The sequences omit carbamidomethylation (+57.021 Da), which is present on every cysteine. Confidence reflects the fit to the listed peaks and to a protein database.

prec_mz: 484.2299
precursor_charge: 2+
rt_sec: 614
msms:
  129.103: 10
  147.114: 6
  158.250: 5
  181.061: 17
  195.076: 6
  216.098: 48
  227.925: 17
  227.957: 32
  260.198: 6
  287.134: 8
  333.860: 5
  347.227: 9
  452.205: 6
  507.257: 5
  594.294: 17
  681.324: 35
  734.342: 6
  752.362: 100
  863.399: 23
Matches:
1) SQASSCSLK [99%]
Precursor error: +1.2 ppm
Cleavages seen: 7 of 8
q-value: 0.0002
Protein match: Fetuin-B (Fetub, G5BT88)
Organism: Heterocephalus glaber
Assigned peaks: 129.103 (y1-H2O); 147.114 (y1); 216.098 (b2); 260.198 (y2); 287.134 (b3); 347.227 (y3); 507.257 (y4); 594.294 (y5); 681.324 (y6); 734.342 (y7-H2O); 752.362 (y7); 863.399 (y8-NH3)

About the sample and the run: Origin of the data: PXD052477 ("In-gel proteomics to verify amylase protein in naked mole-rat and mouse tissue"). Species in the dataset: Mus musculus and Heterocephalus glaber. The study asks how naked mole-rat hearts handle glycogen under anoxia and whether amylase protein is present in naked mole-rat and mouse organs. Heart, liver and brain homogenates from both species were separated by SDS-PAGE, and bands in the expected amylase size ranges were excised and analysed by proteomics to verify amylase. Experimental condition: extract: in-gel tryptic digest. Digestion protease: trypsin. Instrument: Orbitrap Exploris 480, HCD.